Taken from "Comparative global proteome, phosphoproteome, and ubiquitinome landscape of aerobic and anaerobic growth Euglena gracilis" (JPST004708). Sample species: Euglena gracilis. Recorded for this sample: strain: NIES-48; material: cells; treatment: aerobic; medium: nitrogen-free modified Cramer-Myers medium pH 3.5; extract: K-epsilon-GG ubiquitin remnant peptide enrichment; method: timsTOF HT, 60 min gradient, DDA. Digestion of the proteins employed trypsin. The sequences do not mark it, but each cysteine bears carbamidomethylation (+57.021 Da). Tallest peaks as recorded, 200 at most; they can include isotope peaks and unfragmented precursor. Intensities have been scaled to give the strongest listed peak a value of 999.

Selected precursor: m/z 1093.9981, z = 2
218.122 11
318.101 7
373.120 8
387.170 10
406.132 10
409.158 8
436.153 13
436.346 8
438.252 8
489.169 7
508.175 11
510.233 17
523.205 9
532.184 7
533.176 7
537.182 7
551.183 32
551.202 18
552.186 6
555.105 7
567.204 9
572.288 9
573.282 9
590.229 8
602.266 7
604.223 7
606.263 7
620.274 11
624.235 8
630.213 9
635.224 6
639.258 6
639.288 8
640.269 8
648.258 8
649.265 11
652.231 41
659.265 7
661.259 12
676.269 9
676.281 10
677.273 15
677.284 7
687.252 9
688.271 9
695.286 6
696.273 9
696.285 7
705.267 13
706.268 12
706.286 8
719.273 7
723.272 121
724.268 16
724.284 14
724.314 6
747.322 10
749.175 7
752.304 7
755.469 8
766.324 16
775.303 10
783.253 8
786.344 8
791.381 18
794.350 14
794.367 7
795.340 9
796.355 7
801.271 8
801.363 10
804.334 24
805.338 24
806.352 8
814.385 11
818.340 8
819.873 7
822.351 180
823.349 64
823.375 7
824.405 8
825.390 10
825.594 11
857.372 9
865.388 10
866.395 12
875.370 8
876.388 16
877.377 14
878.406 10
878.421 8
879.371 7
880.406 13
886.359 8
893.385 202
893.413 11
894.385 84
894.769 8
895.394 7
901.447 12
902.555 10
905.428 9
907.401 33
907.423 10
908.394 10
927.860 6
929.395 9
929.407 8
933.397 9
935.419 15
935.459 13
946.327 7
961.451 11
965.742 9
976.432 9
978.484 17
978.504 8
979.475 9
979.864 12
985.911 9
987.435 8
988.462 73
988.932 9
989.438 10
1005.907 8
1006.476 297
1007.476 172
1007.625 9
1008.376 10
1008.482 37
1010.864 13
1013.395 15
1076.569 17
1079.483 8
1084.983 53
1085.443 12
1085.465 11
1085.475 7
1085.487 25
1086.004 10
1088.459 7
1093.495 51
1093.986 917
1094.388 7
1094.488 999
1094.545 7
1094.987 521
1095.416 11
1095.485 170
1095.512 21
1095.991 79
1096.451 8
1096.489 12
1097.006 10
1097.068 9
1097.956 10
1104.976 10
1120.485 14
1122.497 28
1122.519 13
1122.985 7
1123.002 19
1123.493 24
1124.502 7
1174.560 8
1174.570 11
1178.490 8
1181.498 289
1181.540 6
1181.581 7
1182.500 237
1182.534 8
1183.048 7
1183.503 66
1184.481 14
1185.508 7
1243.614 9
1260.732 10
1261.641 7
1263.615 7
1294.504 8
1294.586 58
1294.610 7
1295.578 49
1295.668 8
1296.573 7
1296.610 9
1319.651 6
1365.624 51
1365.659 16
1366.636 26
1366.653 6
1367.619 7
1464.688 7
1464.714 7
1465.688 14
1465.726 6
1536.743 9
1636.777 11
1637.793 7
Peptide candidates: {"GASGYDTAVALPASGDDEEYAK": "65%"}
Precursor neutral mass: 2185.982 Da
Annotated peaks: 510.233 [y4+], 523.205 [a6+], 533.176 [b6-H2O+], 537.182 [internal DEEY], 551.202 [b6+], 639.288 [y5+], 652.231 [b7+], 695.286 [a8+], 705.267 [b8-H2O+], 706.268 [b8-H2O+ M+1], 723.272 [b8+], 724.268 [b8+ M+1], 724.284 [b8+ M+1], 724.314 [y14-NH3++], 794.367 [a9+], 804.334 [b9-H2O+], 805.338 [b9-H2O+ M+1], 806.352 [b9-H2O+ M+2], 822.351 [b9+], 823.349 [b9+ M+1], 865.388 [a10+], 875.370 [b10-H2O+], 876.388 [y17++], 893.413 [b10+], 978.484 [a11+], 979.475 [a11+ M+1], 988.462 [b11-H2O+], 1006.476 [b11+], 1007.476 [b11+ M+1], 1008.482 [b11+ M+2], 1013.395 [y9+], 1084.983 [prec-H2O++], 1085.465 [prec-NH3++], 1085.475 [prec-H2O++ M+1], 1093.986 [prec++], 1094.488 [prec++ M+1], 1094.987 [prec++ M+2], 1095.485 [prec++ M+3], 1174.570 [b13+], 1181.498 [y11+], 1182.500 [y11+ M+1], 1183.503 [y11+ M+2], 1243.614 [b14-H2O+], 1261.641 [b14+], 1294.586 [y12+], 1295.578 [y12+ M+1], 1296.573 [y12+ M+2], 1365.624 [y13+], 1366.636 [y13+ M+1], 1367.619 [y13+ M+2], 1464.688 [y14+], 1636.777 [y16+], 1637.793 [y16+ M+1]